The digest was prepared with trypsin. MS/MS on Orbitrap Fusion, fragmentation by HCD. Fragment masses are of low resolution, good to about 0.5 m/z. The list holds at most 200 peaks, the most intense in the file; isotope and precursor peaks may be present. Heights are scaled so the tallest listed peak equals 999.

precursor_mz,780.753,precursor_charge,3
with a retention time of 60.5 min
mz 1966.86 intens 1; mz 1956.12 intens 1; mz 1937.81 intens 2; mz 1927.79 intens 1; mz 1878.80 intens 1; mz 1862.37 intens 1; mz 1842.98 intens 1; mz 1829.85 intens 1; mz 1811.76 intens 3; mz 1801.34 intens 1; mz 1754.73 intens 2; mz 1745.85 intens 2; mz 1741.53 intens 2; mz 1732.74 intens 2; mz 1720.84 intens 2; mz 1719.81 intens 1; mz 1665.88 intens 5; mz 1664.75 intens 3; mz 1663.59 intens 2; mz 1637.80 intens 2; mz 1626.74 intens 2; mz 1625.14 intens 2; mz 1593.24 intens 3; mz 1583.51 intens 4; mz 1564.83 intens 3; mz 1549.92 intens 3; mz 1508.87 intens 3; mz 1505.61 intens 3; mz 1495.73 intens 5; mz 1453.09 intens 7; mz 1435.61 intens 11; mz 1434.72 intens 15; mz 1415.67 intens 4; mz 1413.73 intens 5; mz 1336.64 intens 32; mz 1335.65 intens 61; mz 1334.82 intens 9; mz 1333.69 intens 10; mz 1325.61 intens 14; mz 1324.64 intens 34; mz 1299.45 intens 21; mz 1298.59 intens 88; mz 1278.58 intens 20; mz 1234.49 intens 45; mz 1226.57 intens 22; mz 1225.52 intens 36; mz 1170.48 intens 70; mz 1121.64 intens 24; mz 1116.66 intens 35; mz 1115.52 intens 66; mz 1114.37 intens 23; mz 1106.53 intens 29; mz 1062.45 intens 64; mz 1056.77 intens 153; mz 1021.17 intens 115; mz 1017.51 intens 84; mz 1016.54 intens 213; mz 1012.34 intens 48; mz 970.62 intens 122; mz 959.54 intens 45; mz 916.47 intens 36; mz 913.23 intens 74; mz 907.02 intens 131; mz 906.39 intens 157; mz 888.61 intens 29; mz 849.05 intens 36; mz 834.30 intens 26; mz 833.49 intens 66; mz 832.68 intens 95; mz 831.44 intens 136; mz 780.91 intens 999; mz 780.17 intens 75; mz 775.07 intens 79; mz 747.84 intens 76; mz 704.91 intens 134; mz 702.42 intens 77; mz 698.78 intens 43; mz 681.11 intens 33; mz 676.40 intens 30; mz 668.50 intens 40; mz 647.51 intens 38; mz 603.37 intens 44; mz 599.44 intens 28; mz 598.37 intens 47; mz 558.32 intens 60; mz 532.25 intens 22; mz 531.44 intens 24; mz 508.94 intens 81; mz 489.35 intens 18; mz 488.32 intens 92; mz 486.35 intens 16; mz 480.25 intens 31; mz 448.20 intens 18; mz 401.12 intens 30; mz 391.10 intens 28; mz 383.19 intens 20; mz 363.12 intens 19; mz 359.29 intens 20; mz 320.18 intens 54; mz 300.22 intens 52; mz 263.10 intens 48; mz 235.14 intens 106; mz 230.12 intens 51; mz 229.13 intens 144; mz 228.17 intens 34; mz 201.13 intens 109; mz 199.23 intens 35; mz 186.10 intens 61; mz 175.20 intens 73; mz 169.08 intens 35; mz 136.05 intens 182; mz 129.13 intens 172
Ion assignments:
mz,ion
175.20,y1
488.32,y4
603.37,y5
702.42,y6
831.44,y7
959.54,y8
480.25,y8^2
1016.54,y9
508.94,y9^2
1115.52,y10
558.32,y10^2
1278.58,y11
1335.65,y12
668.50,y12^2
1434.72,y13
1021.17,y18^2
681.11,y18^3
1056.77,y19^2
704.91,y19^3
747.84,y20^3
229.13,b2
300.22,b3
401.12,b4
676.40,b6
1062.45,b10
1225.52,b11
1324.64,b12
201.13,a2
906.39,b8 or y16^2
970.62,b18^2 or y17^2
775.07,parent-18^3
136.05,imm. Y
489.35,y4 iso1
1017.51,y9 iso1
1116.66,y10 iso1
1226.57,b11 iso1
1325.61,b12 iso1
1336.64,y12 iso1
1435.61,y13 iso1
Match: VEATKFTEVGYVGKEVDSIIR
Posterior probability: 99%
Lower-ranked matches: -
Explained intensity: 49%
Bonds covered: 16 of 20